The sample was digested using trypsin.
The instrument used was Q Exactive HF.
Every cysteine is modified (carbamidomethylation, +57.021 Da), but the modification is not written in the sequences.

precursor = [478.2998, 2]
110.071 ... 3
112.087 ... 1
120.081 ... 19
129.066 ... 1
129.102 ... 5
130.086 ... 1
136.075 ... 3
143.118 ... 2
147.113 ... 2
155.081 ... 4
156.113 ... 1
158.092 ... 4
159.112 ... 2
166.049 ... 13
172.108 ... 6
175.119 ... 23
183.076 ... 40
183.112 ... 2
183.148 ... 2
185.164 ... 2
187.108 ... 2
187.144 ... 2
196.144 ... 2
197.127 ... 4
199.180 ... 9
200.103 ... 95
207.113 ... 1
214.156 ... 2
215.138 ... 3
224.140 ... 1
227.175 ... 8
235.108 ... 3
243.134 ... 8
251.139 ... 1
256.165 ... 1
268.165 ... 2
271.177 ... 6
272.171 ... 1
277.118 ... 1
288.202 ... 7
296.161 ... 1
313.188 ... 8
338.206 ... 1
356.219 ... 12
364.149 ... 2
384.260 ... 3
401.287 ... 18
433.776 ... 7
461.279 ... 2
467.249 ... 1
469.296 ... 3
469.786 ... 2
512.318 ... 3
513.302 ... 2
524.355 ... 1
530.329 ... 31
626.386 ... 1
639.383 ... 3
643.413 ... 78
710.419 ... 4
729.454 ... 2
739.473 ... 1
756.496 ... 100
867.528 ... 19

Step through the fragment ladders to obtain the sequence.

Precursor m/z 478.2998, charge 2+, neutral mass 954.585 Da.

y-ion ladder, read starting at the C-terminus, from H2O plus a proton (19.018):
y1 175.119: +156.101 = R
y2 288.202: +113.083 = L/I
y3 401.287: +113.085 = L/I
y4 530.329: +129.042 = E
y5 643.413: +113.084 = L/I
y6 756.496: +113.083 = L/I
What is left from the last y ion to MH+: 199.10 = perhaps A + Q (order unknown)

We read the b series from the N-terminus, starting from a proton (1.007):
b2 200.103: +199.096 = perhaps A + Q (order unknown)
b3 313.188: +113.085 = L/I

Partial sequence: <199.096>LLELLR. Mass does not tell L from I, so L stands for either.

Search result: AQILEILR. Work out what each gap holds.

199.096: AQ, 199.096 by calculation
Calculated mass 954.586 Da; observed 954.585 Da.

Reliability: near certain
Fragment matches: y1 at 175.119, y2 at 288.202, y3 at 401.287, y4 at 530.329, y5 at 643.413, y6 at 756.496, b2 at 200.103, b3 at 313.188, y1-NH3 at 158.092, y2-NH3 at 271.177, y3-NH3 at 384.260, y4-H2O at 512.318, y4-NH3 at 513.302, y5-NH3 at 626.386, y6-NH3 at 739.473, y7-NH3 at 867.528, y7-H2O++ at 433.776, b2-NH3 at 183.076, b3-NH3 at 296.161, a2 at 172.108, precursor-H2O++ at 469.296, precursor-NH3++ at 469.786, internal IL-CO at 199.180, internal LE-CO at 215.138, internal IL at 227.175, internal LE at 243.134, internal ILE-H2O at 338.206, internal ILE at 356.219, immonium R-NH3 at 112.087